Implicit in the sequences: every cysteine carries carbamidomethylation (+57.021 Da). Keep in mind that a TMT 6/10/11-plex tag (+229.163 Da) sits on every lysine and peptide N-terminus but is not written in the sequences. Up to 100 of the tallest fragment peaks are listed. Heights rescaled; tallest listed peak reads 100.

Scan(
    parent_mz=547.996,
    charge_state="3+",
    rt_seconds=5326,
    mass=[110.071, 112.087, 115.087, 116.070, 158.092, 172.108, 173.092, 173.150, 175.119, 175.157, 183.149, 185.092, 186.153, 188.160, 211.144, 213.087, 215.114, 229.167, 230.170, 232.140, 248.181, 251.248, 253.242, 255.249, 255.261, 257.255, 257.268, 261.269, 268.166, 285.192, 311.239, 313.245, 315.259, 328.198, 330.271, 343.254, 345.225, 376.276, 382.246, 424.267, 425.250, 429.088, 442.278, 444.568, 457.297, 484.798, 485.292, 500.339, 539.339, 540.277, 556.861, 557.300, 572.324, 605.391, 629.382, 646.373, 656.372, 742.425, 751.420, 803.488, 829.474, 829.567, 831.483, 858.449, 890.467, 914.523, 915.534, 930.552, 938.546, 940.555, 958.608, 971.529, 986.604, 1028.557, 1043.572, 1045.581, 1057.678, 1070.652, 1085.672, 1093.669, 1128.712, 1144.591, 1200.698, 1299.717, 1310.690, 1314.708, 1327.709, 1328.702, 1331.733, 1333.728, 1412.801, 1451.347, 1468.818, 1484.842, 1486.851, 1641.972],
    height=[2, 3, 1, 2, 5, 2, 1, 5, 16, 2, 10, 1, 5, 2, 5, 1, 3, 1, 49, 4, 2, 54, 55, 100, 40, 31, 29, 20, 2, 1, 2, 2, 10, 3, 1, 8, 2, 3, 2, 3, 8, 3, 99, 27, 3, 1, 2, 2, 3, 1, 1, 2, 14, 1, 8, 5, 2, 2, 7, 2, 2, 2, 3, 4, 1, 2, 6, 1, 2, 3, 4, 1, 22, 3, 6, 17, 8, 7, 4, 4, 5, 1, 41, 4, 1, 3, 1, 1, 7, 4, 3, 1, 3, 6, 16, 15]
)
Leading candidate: LNDGKVDPLGR
Match probability: 99%
Intensity explained: 39%
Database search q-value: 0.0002
Precursor neutral mass: 1640.966 Da
Annotation: 112.087 -> imm R-NH3, 158.092 -> y(1)-NH3, 175.119 -> y(1), 215.114 -> y(2)-NH3, 230.170 -> tag ion, 232.140 -> y(2), 268.166 -> int(PLG), 315.259 -> a(1), 328.198 -> y(3)-NH3, 343.254 -> b(1), 345.225 -> y(3), 424.267 -> y(4)-H2O, 425.250 -> y(4)-NH3, 442.278 -> y(4), 457.297 -> b(2), 484.798 -> b(5)-H2O++, 485.292 -> b(5)-NH3++, 540.277 -> y(5)-NH3, 557.300 -> y(5), 572.324 -> b(3), 629.382 -> int(DGKV), 656.372 -> y(6), 958.608 -> a(5), 986.604 -> b(5), 1057.678 -> a(6), 1070.652 -> y(8), 1085.672 -> b(6), 1200.698 -> b(7), 1299.717 -> y(10), 1641.972 -> prec

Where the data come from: Organism(s): Cyprinodon variegatus. Proteolysis: trypsin. The instrument in this experiment was LTQ Orbitrap Elite.